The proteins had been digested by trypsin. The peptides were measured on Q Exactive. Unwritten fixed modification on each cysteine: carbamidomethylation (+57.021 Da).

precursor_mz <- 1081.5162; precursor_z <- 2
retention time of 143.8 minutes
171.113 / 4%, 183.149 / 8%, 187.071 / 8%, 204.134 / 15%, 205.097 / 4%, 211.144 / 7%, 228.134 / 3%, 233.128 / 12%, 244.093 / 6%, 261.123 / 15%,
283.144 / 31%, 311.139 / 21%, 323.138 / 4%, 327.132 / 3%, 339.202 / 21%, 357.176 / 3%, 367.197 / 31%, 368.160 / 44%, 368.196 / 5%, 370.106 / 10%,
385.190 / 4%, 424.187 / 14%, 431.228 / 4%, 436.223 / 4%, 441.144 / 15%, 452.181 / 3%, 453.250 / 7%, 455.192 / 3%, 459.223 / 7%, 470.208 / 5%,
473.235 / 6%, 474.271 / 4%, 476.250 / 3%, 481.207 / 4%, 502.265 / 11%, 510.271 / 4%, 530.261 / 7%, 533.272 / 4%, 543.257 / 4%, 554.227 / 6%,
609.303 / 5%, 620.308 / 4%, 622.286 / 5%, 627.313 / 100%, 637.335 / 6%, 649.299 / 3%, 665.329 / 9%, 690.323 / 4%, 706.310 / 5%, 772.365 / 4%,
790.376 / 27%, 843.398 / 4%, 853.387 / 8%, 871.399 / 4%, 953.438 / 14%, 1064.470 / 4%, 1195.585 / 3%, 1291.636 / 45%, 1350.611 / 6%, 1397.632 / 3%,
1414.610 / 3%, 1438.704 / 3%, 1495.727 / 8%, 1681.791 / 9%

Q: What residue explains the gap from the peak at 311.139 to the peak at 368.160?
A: Observed difference: 57.021. Matching residue: glycine (G). Residue mass: 57.021.

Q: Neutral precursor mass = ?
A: The calculation (m/z − 1.00728) × 2 returns 2161.018 Da.

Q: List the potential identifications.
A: YFGLGEGFPLQYYPYYGK
Conf.: 0.99
Other contenders: -

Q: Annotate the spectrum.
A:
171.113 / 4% GL internal, 183.149 / 8% PL-CO internal, 187.071 / 8% GE internal, 204.134 / 15% y2, 205.097 / 4% FG internal, 211.144 / 7% PL internal, 228.134 / 3% GLG internal, 233.128 / 12% YP-CO internal, 244.093 / 6% GEG internal, 261.123 / 15% YP internal,
283.144 / 31% a2, 311.139 / 21% b2, 323.138 / 4% ?, 327.132 / 3% YY internal, 339.202 / 21% PLQ internal, 357.176 / 3% GLGE internal, 367.197 / 31% y3, 368.160 / 44% b3, 368.196 / 5% ?, 370.106 / 10% ?,
385.190 / 4% ?, 424.187 / 14% YYP internal, 431.228 / 4% ?, 436.223 / 4% ?, 441.144 / 15% ?, 452.181 / 3% ?, 453.250 / 7% ?, 455.192 / 3% QYY internal, 459.223 / 7% ?, 470.208 / 5% ?,
473.235 / 6% ?, 474.271 / 4% ?, 476.250 / 3% ?, 481.207 / 4% PYYG internal, 502.265 / 11% PLQY internal, 510.271 / 4% ?, 530.261 / 7% y4, 533.272 / 4% ?, 543.257 / 4% ?, 554.227 / 6% ?,
609.303 / 5% ?, 620.308 / 4% ?, 622.286 / 5% ?, 627.313 / 100% y5, 637.335 / 6% ?, 649.299 / 3% b6-H2O, 665.329 / 9% PLQYY internal, 690.323 / 4% ?, 706.310 / 5% ?, 772.365 / 4% ?,
790.376 / 27% y6, 843.398 / 4% a8, 853.387 / 8% b8-H2O, 871.399 / 4% b8, 953.438 / 14% y7, 1064.470 / 4% y8-NH3, 1195.585 / 3% ?, 1291.636 / 45% y10, 1350.611 / 6% ?, 1397.632 / 3% ?,
1414.610 / 3% ?, 1438.704 / 3% y11, 1495.727 / 8% y12, 1681.791 / 9% y14

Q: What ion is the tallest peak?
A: m/z 627.313: y5, the last 5 residues (PYYGK), charge 1+.

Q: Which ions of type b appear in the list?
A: b2, b3 and b8.

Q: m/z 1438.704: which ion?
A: m/z 1438.704: y11, the last 11 residues (FPLQYYPYYGK), charge 1+.